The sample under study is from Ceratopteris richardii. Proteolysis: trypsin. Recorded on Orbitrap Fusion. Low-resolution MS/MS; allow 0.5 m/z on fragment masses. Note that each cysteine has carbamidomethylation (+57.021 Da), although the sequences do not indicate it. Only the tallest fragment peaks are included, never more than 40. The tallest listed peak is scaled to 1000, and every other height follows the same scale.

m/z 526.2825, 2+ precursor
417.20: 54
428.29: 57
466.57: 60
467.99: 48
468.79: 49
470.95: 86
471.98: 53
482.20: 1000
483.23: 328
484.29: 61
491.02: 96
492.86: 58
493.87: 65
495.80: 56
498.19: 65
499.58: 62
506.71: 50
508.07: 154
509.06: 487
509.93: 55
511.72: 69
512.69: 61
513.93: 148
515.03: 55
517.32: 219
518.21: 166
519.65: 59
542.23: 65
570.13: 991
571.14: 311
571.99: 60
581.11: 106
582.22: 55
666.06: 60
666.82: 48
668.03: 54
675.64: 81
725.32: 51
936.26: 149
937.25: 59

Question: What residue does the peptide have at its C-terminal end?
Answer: P, proline.

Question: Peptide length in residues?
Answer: It contains 9 residues.

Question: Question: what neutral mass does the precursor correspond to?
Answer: That works out to 1050.550 Da: (m/z − 1.00728) × 2.

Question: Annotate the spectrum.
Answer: [(482.20, "y_4"), (581.11, "y_5"), (470.95, "b_4"), (570.13, "b_5"), (936.26, "b_8"), (517.32, "precursor-H2O 2+"), (483.23, "y_4 isotope"), (571.14, "b_5 isotope"), (937.25, "b_8 isotope")]

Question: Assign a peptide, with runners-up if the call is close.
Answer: (-17.03)-QPDFVPLRP, probability 85%

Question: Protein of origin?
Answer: glutathione transferase (KP509_05G069400, A0A8T2URL7), residues 212 to 220.

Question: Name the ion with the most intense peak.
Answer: m/z 482.20 is y_4: the last 4 residues (PLRP), charge 1+.

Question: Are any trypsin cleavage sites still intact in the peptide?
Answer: Missed sites: 0.